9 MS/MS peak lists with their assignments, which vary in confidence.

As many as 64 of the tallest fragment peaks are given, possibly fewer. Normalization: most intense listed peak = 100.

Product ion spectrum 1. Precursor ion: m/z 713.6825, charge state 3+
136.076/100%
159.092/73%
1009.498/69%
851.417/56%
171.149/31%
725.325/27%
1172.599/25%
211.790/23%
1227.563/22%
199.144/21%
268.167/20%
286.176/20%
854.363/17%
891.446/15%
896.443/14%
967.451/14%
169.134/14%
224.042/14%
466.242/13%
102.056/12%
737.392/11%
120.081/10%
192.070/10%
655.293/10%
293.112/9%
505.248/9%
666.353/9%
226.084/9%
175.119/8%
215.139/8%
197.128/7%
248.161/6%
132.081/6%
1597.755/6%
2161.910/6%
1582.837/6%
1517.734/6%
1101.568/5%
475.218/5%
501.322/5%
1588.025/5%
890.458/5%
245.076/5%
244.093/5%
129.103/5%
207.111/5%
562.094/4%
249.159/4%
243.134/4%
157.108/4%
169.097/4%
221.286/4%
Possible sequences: not identified

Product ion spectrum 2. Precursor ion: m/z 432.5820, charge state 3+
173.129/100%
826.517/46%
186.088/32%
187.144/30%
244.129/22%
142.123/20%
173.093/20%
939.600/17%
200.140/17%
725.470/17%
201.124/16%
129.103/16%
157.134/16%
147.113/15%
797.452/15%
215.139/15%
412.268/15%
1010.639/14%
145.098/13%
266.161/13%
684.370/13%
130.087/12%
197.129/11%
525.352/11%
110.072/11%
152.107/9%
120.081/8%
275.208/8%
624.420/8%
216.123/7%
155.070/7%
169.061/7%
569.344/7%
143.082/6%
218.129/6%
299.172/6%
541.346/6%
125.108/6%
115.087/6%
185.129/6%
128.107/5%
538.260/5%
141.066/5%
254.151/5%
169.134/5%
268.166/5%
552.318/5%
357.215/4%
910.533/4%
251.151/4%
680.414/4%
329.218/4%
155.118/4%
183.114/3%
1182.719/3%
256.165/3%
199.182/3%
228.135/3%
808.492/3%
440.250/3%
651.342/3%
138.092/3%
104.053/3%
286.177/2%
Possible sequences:
1. SLANIIDHTALK [99%]
Protein: Deoxyribose-phosphate aldolase (deoC, P39121)
Position in protein: 2-13
Stretches of unproven order: S1-L2, A3-N4, H8-L11
Peaks accounted for: immonium H 110.072, y1-H2O+ 129.103, y1-NH3+ 130.087, y1+ 147.113, a2+ 173.129, b2-H2O+ 183.114, b2+ 201.124, b3-H2O+ 254.151, internal-TAL-H2O 268.166, internal-TAL 286.177, internal-LAN 299.172, y5-NH3+ 552.318, y5+ 569.344, y6+ 684.370, y7+ 797.452, y8+ 910.533

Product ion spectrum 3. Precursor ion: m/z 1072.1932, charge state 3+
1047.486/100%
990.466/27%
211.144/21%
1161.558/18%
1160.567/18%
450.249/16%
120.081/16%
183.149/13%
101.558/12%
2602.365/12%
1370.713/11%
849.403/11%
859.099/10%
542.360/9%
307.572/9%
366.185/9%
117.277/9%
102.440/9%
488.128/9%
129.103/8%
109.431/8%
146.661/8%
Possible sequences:
1. AGDLMIITDHINFMGTNPLIGPNE(+14.02)ADFGAR [25%]
2. AGDLMIITDHINFMGTNPLIGPNEAD(+14.02)FGAR [10%]
3. something else [65%]
Positional isomers that this scan does not fully resolve.
Peaks accounted for for the leading candidate: immonium F 120.081, internal-PL-CO 183.149, internal-PL 211.144, y4+ 450.249, y9+ 990.466, y10+ 1047.486, y11+ 1160.567, y13+ 1370.713

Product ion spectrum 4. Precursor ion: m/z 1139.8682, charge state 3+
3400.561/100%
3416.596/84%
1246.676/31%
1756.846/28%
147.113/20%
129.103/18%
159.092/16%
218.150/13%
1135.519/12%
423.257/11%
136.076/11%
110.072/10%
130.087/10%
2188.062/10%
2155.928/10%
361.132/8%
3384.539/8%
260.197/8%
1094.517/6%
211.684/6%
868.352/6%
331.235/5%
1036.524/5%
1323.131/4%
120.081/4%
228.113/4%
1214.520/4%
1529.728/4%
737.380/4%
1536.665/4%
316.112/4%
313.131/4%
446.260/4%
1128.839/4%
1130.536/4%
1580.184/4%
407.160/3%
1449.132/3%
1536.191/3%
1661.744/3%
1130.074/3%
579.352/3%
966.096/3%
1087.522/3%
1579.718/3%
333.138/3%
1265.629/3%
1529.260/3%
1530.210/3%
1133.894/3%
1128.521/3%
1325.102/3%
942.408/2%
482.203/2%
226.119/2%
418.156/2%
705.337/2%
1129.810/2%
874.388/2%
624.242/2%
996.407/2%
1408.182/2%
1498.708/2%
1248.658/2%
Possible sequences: not identified

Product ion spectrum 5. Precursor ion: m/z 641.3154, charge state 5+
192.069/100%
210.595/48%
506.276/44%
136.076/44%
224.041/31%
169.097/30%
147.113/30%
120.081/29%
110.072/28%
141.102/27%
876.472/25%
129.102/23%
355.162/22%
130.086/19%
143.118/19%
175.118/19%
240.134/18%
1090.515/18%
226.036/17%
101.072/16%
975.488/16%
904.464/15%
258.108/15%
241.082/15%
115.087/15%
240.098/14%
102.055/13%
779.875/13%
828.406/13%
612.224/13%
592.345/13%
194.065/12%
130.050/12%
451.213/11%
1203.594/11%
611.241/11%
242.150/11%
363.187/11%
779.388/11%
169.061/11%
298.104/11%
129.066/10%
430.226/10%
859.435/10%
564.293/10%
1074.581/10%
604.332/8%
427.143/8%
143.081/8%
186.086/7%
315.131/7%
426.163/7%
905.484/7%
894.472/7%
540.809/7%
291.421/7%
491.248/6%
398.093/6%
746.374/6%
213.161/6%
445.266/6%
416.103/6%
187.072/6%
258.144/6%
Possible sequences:
1. IC[+71.0371]SMLRQGEEQ[+0.9840]GLKPAADLDFSHIQSEK [45%]
2. IC[+71.0371]SMLRQ[+0.9840]GEEQGLKPAADLDFSHIQSEK [35%]
3. IC[+71.0371]SMLRQGEEQGLKPAADLDFSHIQSEK with an M+1 precursor [10%]
The extra dalton could be deamidation or an isotope peak.
Protein: Arginine--tRNA ligase (argS, P46906)
Position in protein: 444-471
Peaks accounted for for the leading candidate: immonium Q 101.072, immonium E 102.055, immonium H 110.072, immonium F 120.081, y1-H2O+ 129.102, y1-NH3+ 130.086, y1+ 147.113, y2-H2O+ 258.144, y3+ 363.187, y4+ 491.248, y5+ 604.332, y14++ 779.388, y7+ 828.406, y8+ 975.488, y9+ 1090.515, y10+ 1203.594

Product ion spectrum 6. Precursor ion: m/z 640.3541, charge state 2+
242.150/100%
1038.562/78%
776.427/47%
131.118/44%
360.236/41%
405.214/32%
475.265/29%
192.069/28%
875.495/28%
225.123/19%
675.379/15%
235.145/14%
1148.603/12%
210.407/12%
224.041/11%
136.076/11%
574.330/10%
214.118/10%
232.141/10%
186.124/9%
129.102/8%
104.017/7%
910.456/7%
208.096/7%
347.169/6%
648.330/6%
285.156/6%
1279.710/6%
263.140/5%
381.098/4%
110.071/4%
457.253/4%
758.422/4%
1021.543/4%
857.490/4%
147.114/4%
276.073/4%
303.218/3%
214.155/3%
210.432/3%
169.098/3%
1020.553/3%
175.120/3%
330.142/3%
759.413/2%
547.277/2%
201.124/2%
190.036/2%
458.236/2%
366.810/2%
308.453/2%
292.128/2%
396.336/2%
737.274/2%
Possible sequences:
1. LQYVTTVN(+0.98)GRK [99%]
Protein: UDP-N-acetylmuramoylalanine--D-glutamate ligase (murD, Q03522)
Position in protein: 316-326
Stretches of unproven order: L1-Q2
Peaks accounted for: y1-H2O+ 129.102, immonium Y 136.076, y1+ 147.114, internal-VT 201.124, a2+ 214.155, b2-NH3+ 225.123, internal-YV-CO 235.145, b2+ 242.150, internal-YV 263.140, internal-QY 292.128, y2+ 303.218, y3+ 360.236, b3+ 405.214, y4-H2O+ 457.253, y4-NH3+ 458.236, y4+ 475.265, y5+ 574.330, y6+ 675.379, y7-H2O+ 758.422, y7+ 776.427, y8-H2O+ 857.490, y8+ 875.495, y9-H2O+ 1020.553, y9+ 1038.562, y10-H2O+ 1148.603, precursor+ 1279.710

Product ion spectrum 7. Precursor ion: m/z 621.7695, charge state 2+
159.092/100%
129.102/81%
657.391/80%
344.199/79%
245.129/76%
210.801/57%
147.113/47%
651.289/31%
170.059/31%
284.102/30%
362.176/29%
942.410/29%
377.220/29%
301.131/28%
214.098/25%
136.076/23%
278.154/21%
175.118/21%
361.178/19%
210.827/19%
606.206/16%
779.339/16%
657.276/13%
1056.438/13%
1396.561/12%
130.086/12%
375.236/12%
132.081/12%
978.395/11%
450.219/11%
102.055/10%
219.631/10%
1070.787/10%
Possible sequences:
1. WNYQNSTC[+71.0371]R [90%]
Peaks accounted for: immonium Y 136.076, immonium W 159.092, y1+ 175.118, b2-NH3+ 284.102, b2+ 301.131, y3+ 450.219, y5+ 651.289, y6+ 779.339, y7+ 942.410, y8+ 1056.438

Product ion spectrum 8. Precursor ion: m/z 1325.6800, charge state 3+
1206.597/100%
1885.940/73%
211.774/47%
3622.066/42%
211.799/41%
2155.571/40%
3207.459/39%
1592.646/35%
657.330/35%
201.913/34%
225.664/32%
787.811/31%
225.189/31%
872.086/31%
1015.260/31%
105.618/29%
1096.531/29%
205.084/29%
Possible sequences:
1. YLASLLDAGNLNNQANEKIIKDAGGALDVSASVIDTDGK with an M+1 precursor [20%]
2. YLASLLDAGNLNN(+0.98)QANEKIIKDAGGALDVSASVIDTDGK [10%]
3. YLASLLDAGNLNNQAN(+0.98)EKIIKDAGGALDVSASVIDTDGK [10%]
4. YLASLLDAGNLN(+0.98)NQANEKIIKDAGGALDVSASVIDTDGK [10%]
5. something else [50%]
The extra dalton could be deamidation or an isotope peak.
Peaks accounted for for the leading candidate: y12+ 1206.597, b37++ 1885.940

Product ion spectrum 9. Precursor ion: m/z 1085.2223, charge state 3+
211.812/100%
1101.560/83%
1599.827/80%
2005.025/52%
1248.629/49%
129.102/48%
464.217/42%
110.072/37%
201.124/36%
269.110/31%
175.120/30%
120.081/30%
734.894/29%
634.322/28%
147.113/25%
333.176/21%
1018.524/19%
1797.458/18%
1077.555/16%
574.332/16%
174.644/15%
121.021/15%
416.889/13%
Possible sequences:
1. RAAEISKFDLVTHMIYEFPELQGIMGEK with an M+1 precursor [90%]
Protein: Glycine--tRNA ligase beta subunit (glyS, P54381)
Position in protein: 388-415
Stretches of unproven order: R1-D9, L10-H13, I15-E17, P19-Q22, G23-I24, G26-E27
Peaks accounted for: immonium H 110.072, immonium F 120.081, y1-H2O+ 129.102, y1+ 147.113, internal-IS 201.124, y3+ 333.176, y4+ 464.217, y6+ 634.322, b13++ 734.894, b9+ 1018.524, y10+ 1101.560, y11+ 1248.629, b14+ 1599.827, b17+ 2005.025

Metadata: Source species: Bacillus subtilis subsp. subtilis str. 168. Protease used: trypsin. Mass spectrometer: Q Exactive.